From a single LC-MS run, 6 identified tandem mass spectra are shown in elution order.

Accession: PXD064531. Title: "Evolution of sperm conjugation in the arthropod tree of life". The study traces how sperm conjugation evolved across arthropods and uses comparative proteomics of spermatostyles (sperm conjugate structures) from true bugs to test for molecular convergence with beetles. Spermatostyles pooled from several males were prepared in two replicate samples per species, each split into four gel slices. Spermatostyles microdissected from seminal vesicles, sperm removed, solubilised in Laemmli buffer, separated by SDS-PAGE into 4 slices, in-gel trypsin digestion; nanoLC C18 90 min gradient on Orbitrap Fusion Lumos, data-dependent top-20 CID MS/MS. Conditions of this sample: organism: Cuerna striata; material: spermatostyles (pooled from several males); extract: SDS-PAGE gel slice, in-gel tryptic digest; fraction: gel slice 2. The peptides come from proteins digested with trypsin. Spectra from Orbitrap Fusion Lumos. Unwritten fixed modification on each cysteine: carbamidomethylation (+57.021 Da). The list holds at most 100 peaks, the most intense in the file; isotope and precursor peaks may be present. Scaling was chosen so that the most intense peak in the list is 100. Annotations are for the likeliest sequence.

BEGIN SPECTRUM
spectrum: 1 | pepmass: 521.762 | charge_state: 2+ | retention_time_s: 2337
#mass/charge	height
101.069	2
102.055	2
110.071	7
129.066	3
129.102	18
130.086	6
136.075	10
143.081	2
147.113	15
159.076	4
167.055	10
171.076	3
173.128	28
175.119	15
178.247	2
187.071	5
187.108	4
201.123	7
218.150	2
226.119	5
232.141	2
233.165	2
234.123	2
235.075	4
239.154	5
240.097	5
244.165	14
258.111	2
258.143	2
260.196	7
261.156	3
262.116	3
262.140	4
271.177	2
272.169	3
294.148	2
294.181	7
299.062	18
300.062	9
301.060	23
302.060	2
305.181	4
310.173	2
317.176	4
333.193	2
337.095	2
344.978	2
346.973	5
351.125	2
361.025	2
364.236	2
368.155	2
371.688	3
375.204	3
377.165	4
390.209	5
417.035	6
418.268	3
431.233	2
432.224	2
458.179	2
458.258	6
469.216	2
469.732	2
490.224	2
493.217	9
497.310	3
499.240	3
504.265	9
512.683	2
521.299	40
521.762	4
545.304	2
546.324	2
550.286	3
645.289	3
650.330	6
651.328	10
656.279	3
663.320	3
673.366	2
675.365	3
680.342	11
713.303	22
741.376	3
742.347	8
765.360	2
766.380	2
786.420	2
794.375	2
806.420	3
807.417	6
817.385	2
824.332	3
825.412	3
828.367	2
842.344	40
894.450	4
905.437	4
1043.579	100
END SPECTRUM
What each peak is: [(101.069, "Q immonium"), (102.055, "E immonium"), (129.102, "y1-H2O"), (130.086, "y1-NH3"), (147.113, "y1"), (201.123, "y2-NH3"), (218.150, "y2"), (240.097, "b2"), (305.181, "y3"), (351.125, "b3-NH3"), (368.155, "b3"), (418.268, "y4"), (521.762, "parent^2"), (546.324, "y5"), (675.365, "y6")]
Candidate sequences:
1. (-17.03)-QQQEQLSAK: very likely
Formula: C43H71N13O17
Probably mixed in: SIEGYGTCR (2+, m/z 521.74): y1 175.119, y4 493.217, y5 656.279, y6 713.303, y7 842.344

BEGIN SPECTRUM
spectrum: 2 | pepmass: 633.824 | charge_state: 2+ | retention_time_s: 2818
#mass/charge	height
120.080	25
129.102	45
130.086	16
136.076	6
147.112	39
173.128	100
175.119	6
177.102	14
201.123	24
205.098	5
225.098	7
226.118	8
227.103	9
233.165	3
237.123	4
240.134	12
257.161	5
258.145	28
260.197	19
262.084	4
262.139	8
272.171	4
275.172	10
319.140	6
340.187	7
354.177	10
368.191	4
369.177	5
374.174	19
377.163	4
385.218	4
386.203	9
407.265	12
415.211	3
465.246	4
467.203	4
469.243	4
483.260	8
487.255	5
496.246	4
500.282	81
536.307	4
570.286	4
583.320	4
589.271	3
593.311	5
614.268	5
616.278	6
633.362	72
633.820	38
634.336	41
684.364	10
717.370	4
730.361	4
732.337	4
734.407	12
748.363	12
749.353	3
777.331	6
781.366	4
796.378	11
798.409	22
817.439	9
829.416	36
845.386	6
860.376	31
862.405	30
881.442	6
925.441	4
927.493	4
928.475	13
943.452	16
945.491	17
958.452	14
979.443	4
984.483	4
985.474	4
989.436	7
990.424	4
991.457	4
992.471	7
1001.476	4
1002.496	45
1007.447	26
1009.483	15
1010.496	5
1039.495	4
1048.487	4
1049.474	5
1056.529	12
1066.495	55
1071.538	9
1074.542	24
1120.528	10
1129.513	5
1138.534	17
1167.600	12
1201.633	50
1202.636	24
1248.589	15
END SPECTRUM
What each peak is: [(120.080, "F immonium"), (129.102, "y1-H2O"), (130.086, "y1-NH3"), (147.112, "y1"), (240.134, "b2-H2O"), (258.145, "b2"), (260.197, "y2"), (368.191, "b3-H2O"), (369.177, "b3-NH3"), (386.203, "b3"), (407.265, "y3"), (469.243, "b4-CH4SO"), (487.255, "PEFL internal"), (496.246, "y8-H2O^2"), (536.307, "y4"), (570.286, "b5-CH4SO"), (616.278, "b5-H2O"), (633.820, "parent^2"), (734.407, "y6"), (796.378, "b7-CH4SO"), (817.439, "y7-CH4SO"), (860.376, "b7"), (881.442, "y7"), (943.452, "b8-CH4SO"), (989.436, "b8-H2O"), (990.424, "b8-NH3"), (992.471, "y8-NH3"), (1007.447, "b8"), (1056.529, "b9-CH4SO"), (1074.542, "y9-CH4SO"), (1120.528, "b9"), (1138.534, "y9")]
Candidate sequences:
1. KEQM(+15.99)TPEFLK: near certain
Formula: C56H91N13O18S
Probably mixed in: SIGFNM(+15.99)TPQQK (2+, m/z 633.81): b2 201.123, y2 275.172, y4 500.282, y6 748.363, y7 862.405, y9 1066.495

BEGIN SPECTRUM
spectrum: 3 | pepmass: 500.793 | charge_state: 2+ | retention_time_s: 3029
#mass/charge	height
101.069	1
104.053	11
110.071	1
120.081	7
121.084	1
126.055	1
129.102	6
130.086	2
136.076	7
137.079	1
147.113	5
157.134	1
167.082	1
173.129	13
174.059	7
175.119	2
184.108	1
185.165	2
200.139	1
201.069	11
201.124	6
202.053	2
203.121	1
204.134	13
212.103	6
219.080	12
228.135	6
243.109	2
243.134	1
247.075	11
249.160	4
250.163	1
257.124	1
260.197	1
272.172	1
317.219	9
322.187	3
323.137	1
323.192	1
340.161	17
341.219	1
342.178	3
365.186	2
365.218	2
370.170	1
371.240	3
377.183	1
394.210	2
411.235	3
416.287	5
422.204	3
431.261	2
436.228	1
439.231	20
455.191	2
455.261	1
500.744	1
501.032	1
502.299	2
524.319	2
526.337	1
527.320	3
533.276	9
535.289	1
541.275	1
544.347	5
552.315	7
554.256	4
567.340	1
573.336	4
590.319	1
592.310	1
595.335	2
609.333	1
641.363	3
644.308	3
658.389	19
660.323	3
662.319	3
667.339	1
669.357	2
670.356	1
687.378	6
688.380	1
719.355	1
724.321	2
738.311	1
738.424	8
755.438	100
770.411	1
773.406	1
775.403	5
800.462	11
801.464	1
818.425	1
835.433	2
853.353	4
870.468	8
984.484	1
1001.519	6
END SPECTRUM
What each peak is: [(129.102, "y1-H2O"), (130.086, "y1-NH3"), (147.113, "y1"), (173.129, "a2"), (201.124, "b2"), (260.197, "y2"), (431.261, "y4"), (552.315, "b6-H2O"), (573.336, "y6"), (609.333, "b7-H2O"), (687.378, "y7"), (688.380, "y7 isotope"), (800.462, "y8"), (801.464, "y8 isotope")]
Candidate sequences:
1. TVLNAAGNLK: very likely
Formula: C43H77N13O14
Probably mixed in: MDPNQVIGK (2+, m/z 501.26): y2 204.134, b2 247.075, y3 317.219, y4 416.287, y5 544.347, y6 658.389, y7 755.438, y8 870.468

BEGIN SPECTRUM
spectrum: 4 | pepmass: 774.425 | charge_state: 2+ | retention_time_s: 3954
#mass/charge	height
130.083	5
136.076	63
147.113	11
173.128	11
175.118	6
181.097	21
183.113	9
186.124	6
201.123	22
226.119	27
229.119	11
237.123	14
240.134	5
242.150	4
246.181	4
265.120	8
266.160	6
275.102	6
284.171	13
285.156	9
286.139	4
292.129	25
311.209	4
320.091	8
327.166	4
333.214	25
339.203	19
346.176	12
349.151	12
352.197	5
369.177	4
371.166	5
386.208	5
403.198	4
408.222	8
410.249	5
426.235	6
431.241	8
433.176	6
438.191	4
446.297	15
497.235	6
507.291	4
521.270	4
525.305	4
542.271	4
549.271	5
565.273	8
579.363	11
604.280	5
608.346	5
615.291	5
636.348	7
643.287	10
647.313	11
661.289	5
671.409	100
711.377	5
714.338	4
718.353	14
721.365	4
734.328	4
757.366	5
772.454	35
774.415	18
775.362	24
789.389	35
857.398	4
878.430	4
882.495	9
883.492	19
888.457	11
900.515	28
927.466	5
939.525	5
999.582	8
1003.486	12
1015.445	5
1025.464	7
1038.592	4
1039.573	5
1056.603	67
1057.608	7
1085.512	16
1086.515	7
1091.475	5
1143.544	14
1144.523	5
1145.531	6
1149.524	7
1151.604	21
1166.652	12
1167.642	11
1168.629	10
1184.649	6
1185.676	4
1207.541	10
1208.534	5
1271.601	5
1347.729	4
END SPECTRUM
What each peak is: [(136.076, "Y immonium"), (147.113, "y1"), (173.128, "a2"), (183.113, "b2-H2O"), (201.123, "b2"), (226.119, "PQ internal"), (237.123, "TY-CO internal"), (242.150, "QI internal"), (246.181, "y2"), (265.120, "TY internal"), (285.156, "QGV internal"), (292.129, "YQ internal"), (327.166, "QTP internal"), (333.214, "y3"), (339.203, "PQI internal"), (346.176, "b3-H2O"), (349.151, "YQG internal"), (426.235, "VQTP internal"), (446.297, "y4"), (521.270, "a5"), (525.305, "PQISV internal"), (549.271, "b5"), (671.409, "y6"), (772.454, "y7"), (883.492, "y8-NH3"), (900.515, "y8"), (999.582, "y9"), (1038.592, "y10-H2O"), (1039.573, "y10-NH3"), (1056.603, "y10"), (1057.608, "y10 isotope"), (1166.652, "y11-H2O"), (1347.729, "y12")]
Candidate sequences:
1. VTYQGVQTPQISVK: near certain
Formula: C69H114N18O22

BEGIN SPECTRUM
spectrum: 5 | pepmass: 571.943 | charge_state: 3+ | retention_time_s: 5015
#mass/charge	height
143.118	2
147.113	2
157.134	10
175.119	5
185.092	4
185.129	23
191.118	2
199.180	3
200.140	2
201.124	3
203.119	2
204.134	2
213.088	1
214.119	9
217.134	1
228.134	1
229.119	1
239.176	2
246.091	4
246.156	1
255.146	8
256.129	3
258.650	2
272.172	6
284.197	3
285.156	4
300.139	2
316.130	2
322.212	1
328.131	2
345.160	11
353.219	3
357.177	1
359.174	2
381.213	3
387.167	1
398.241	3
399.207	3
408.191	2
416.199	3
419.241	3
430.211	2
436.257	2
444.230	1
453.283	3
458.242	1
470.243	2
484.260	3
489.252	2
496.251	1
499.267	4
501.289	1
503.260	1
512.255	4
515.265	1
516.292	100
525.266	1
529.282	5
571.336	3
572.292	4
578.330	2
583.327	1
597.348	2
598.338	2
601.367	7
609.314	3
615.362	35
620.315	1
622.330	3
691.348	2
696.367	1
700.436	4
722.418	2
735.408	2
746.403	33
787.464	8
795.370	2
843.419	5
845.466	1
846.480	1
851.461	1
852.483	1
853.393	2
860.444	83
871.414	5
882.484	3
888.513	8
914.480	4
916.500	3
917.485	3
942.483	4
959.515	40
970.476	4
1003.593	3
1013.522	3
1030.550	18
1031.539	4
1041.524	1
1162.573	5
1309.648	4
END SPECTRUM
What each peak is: [(147.113, "y1"), (204.134, "y2"), (316.130, "b3-H2O"), (387.167, "b4-H2O"), (845.466, "y8"), (916.500, "y9"), (1013.522, "y10-H2O"), (1031.539, "y10"), (1162.573, "y11"), (1309.648, "y12")]
Candidate sequences:
1. EGFAFMDADKDGIIGK: very likely
Formula: C76H116N18O25S

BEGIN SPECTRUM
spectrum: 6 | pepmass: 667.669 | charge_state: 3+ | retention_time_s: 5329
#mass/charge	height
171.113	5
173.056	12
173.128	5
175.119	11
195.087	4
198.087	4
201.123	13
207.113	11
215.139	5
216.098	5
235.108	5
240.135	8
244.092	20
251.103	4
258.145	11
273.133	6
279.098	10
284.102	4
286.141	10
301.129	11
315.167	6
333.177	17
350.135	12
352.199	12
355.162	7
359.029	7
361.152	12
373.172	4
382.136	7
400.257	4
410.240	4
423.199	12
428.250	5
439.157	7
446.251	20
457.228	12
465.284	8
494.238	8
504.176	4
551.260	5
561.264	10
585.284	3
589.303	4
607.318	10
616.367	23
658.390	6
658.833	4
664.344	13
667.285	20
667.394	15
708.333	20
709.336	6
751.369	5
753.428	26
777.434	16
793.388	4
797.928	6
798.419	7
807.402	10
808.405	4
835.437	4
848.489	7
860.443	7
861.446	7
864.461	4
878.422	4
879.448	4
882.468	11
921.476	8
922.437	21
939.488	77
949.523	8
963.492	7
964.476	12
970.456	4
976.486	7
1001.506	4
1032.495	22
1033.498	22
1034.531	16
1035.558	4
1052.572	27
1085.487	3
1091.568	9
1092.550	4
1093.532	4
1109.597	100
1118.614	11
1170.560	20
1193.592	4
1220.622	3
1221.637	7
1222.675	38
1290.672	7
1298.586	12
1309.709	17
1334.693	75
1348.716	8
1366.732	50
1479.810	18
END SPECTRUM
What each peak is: [(171.113, "LG internal"), (173.056, "b2"), (173.128, "SL-CO internal"), (195.087, "HG internal"), (201.123, "SL internal"), (207.113, "AY-CO internal"), (216.098, "a3"), (235.108, "AY internal"), (244.092, "b3"), (251.103, "YD-CO internal"), (258.145, "y2-H2O"), (279.098, "YD internal"), (286.141, "DLG internal"), (315.167, "y3-H2O"), (333.177, "y3"), (350.135, "DAY internal"), (373.172, "DLGS internal"), (428.250, "y4-H2O"), (504.176, "b5-H2O"), (616.367, "y6"), (753.428, "y7"), (797.928, "y16^2"), (864.461, "y8-H2O"), (879.448, "y17^2"), (882.468, "y8"), (921.476, "y9-H2O"), (939.488, "y9"), (963.492, "y19-H2O^2"), (1035.558, "y10-NH3"), (1052.572, "y10"), (1109.597, "y11"), (1222.675, "y12"), (1309.709, "y13"), (1348.716, "y14-H2O"), (1366.732, "y14"), (1479.810, "y15")]
Candidate sequences:
1. GDAYDLGSLGLGEHGILGEK: near certain
Formula: C87H137N23O31